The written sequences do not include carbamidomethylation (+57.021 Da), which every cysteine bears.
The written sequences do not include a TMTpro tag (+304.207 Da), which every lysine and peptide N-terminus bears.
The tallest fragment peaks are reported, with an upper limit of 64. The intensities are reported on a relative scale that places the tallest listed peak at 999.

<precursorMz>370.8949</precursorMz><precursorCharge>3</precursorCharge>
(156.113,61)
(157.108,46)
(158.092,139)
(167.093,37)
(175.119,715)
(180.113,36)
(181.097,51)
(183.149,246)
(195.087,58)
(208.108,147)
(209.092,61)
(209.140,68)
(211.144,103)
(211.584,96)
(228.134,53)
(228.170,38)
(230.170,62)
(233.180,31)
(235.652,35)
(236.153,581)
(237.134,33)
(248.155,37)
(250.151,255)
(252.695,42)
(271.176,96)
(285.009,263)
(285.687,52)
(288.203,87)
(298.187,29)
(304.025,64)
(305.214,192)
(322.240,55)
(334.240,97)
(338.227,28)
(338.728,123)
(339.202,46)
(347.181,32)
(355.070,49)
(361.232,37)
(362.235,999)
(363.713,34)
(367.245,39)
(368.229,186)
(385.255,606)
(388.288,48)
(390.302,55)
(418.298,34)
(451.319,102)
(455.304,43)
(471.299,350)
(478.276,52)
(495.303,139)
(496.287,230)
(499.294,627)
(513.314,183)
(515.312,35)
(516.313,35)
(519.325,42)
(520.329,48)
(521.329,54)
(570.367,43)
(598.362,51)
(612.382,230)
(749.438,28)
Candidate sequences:
#1 GHVQPIR (prob. 99%)
Calculated monoisotopic mass: 1109.6630 Da
Precursor error: -0.1 ppm
Cleavages seen: 6 of 6
Neutral mass: 1109.663 Da
Residues the ladder does not order: none
Ions assigned:
mz,ion
362.235,b1
175.119,y1
499.294,b2
385.255,y3
471.299,a2
250.151,b2(2+)
183.149,PI-CO internal
496.287,y4-NH3
612.382,y5
305.214,tag ion
368.229,y3-NH3
513.314,y4
158.092,y1-NH3
495.303,y4-H2O
211.144,PI internal
334.240,a1
271.176,y2-NH3
288.203,y2
209.140,HV-CO internal
228.134,VQ internal
598.362,b3
157.108,y1-H2O
339.202,QPI internal
570.367,a3
367.245,y3-H2O
363.713,b4(2+)
237.134,HV internal
749.438,y6

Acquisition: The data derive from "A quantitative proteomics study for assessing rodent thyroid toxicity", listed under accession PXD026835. This one is from Rattus norvegicus. The sample: strain: Wistar (RjHan:WI), male; material: liver; fraction: 2. Digestion was done with trypsin. The mass spectrometer used was Q Exactive HF, with HCD as the fragmentation method.